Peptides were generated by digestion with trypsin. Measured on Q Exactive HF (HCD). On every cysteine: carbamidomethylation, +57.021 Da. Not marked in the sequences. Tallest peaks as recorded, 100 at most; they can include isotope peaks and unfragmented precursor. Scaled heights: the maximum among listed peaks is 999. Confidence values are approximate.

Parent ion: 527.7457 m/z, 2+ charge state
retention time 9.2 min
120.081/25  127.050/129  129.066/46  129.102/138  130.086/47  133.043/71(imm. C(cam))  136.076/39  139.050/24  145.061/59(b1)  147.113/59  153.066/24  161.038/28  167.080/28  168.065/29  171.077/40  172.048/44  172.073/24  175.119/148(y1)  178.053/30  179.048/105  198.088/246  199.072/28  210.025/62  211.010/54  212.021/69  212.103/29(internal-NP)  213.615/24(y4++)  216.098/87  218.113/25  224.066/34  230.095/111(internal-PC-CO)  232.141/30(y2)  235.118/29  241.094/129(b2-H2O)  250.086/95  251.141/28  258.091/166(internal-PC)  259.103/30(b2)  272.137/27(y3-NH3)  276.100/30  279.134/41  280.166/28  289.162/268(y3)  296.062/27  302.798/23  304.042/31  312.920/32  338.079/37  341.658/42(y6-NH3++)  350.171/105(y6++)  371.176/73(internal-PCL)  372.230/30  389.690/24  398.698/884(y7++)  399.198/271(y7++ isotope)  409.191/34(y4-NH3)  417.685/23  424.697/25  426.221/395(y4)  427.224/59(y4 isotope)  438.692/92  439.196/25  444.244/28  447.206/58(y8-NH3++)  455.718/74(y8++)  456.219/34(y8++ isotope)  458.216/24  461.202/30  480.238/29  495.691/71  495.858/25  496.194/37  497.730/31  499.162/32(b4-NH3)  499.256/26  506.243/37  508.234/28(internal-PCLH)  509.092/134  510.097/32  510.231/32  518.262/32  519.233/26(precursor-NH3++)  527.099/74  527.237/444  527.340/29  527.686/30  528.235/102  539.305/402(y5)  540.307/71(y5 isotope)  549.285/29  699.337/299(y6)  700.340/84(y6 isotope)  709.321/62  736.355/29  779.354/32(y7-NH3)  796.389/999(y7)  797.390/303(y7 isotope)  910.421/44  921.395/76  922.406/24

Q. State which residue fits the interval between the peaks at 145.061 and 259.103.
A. The gap amounts to 114.042; the matching residue is asparagine (N) at residue mass 114.043.

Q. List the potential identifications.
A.
- (+43.01)-TNPCLHGGR [0.90]

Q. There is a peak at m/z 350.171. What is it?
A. Peak m/z 350.171 -> y6++: the last 6 residues (CLHGGR), charge 2+.

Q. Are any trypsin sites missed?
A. No, none.

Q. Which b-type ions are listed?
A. b1 and b2.

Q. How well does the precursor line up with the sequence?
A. Theoretical m/z = 527.7460, thus error = -0.5 ppm.